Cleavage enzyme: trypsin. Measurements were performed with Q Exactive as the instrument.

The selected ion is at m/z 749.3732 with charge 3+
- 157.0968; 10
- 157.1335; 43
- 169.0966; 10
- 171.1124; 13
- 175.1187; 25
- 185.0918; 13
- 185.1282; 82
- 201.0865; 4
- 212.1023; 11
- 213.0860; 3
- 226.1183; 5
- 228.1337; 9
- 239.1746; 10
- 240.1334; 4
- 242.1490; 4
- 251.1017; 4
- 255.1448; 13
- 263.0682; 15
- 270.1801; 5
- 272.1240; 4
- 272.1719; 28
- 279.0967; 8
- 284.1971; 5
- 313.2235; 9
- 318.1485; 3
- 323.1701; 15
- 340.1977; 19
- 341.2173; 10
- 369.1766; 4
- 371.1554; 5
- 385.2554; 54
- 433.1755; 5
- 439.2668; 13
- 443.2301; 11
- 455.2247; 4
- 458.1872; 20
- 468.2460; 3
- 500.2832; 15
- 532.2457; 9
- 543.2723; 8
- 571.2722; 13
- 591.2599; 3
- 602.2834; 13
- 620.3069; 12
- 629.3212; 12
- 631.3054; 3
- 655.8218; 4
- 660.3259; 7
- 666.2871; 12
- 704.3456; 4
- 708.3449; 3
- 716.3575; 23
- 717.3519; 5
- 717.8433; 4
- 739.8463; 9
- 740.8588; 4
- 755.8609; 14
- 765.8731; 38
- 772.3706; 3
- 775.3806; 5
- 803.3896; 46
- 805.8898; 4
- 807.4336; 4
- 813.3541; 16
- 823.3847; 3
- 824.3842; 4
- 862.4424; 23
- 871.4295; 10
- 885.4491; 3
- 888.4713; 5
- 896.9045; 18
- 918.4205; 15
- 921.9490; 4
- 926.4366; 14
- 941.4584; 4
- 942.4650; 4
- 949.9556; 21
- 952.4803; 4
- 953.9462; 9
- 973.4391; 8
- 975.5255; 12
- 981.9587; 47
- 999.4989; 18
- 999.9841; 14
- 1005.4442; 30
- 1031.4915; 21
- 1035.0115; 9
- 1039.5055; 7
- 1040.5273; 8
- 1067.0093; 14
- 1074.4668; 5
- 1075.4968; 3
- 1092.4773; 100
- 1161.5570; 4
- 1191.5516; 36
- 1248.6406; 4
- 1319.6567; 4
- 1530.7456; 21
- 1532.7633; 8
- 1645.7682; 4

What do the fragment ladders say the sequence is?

The neutral mass is 2245.098 Da for the 3+ precursor at m/z 749.3732.

Reading the y ions from the C-terminus, with water plus a proton (19.018) as the start:
y1 175.1187: +156.1009 = R
y2 272.1719: +97.0532 = P
y3 385.2554: +113.0835 = L/I
y4 500.2832: +115.0278 = D
y5 629.3212: +129.0380 = E
y7 803.3896: +174.0684 = perhaps S + S
y8 918.4205: +115.0309 = D
y9 1005.4442: +87.0237 = S
y10 1092.4773: +87.0331 = S
y11 1191.5516: +99.0743 = V
y? 1645.7682: +454.2166 = residues not identified by this step
How far from the last y ion to MH+? 600.34 = residues not identified by this step

b series (read from the N-terminus; start 1.007, a proton):
b2 185.1282: +184.1209 = a gap, perhaps A + L/I
b3 284.1971: +99.0689 = V
b4 341.2173: +57.0202 = G
b? 716.3575: +375.1402 = residues not identified by this step
b? 1530.7456: +814.3881 = residues not identified by this step

Between the cleavages of b 341.2173 and y 1645.7682, by the precursor mass: 260.13 = a gap, perhaps L/I + M(+15.99), or P + Y
Between the cleavages of b 716.3575 and y 1645.7682, by the precursor mass: 115.01 = D
Between the cleavages of b 716.3575 and y 1191.5516, by the precursor mass: 339.20 = residues not identified by this step
Between the cleavages of b 1530.7456 and y 803.3896, by the precursor mass: 87.02 = S
Between the cleavages of b 1530.7456 and y 629.3212, by the precursor mass: 87.05 = S

These singly charged ions give only part of the sequence: [184.1209 Da]VG[260.13 Da]D[339.20 Da]VSSDSSEDLPR. Any L could be I.

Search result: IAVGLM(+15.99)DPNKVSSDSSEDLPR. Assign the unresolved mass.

- IA: calculated 184.121, observed 184.1209
- LM(+15.99): calculated 260.119, observed 260.13
- PNK: calculated 339.191, observed 339.20
Total: 2245.090 Da calculated, 2245.098 Da from the precursor.

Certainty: 0.99
Identified fragments:
m/z 175.1187: y1
m/z 272.1719: y2
m/z 385.2554: y3
m/z 500.2832: y4
m/z 629.3212: y5
m/z 803.3896: y7
m/z 918.4205: y8
m/z 1005.4442: y9
m/z 1092.4773: y10
m/z 1191.5516: y11
m/z 660.3259: y12^2
m/z 717.3519: y13^2
m/z 1645.7682: y15
m/z 823.3847: y15^2
m/z 896.9045: y16^2
m/z 981.9587: y18^2
m/z 1031.4915: y19^2
m/z 1067.0093: y20^2
m/z 185.1282: b2
m/z 284.1971: b3
m/z 341.2173: b4
m/z 716.3575: b7
m/z 1530.7456: b15
m/z 765.8731: b15^2
m/z 255.1448: y2-NH3
m/z 1074.4668: y10-H2O
m/z 708.3449: y13-H2O^2
m/z 949.9556: y18-CH4SO^2
m/z 973.4391: y18-NH3^2
m/z 999.4989: y19-CH4SO^2
m/z 1035.0115: y20-CH4SO^2
m/z 157.1335: a2
m/z 313.2235: a4
m/z 157.0968: internal VG
m/z 171.1124: internal AV
m/z 212.1023: internal PN
m/z 213.0860: internal DP
m/z 228.1337: internal AVG
m/z 263.0682: internal M(+15.99)D
m/z 270.1801: internal VGL
m/z 318.1485: internal GLM(+15.99)
m/z 340.1977: internal PNK
m/z 433.1755: internal GLM(+15.99)D
m/z 439.2668: internal PNKV
m/z 455.2247: internal DPNK
Looks chimeric with: SPSGEIIFGGETM(+15.99)R/2 at m/z 748.86, with b2 185.0918, b3 272.1240, b5 458.1872, b6 571.2722, y6 666.2871, y7 813.3541, y8 926.4366